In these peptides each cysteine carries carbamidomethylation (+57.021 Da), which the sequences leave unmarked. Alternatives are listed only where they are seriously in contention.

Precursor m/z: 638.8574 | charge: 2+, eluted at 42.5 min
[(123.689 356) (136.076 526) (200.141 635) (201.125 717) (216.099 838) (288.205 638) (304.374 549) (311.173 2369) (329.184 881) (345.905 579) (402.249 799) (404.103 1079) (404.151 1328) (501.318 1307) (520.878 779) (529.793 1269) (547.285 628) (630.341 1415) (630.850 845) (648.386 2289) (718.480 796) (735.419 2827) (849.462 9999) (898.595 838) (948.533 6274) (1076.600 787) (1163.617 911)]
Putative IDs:
#1 ISQVNSFVNLR (prob. 0.99)
Mods: none
Molecular formula: C56H93N17O17
Error: +5.3 ppm
Matched intensity: 79%
Bond coverage: 9 of 10
Protein match: Zinc finger protein 202 (ZNF202, O95125)
Location: 374-384
Organism: Homo sapiens
Measured neutral mass: 1275.700 Da
Residues the ladder does not order: L10-R11
Fragment ions: {"b2": 201.125, "internal-SQ": 216.099, "y2": 288.205, "b3-H2O": 311.173, "b3": 329.184, "y3": 402.249, "y4": 501.318, "y9-H2O^2+": 529.793, "precursor-NH3^2+": 630.341, "y5": 648.386, "y6": 735.419, "y7": 849.462, "y8": 948.533, "y9": 1076.600, "y10": 1163.617}

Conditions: The sample under study is from Homo sapiens. Fragmentation technique: HCD.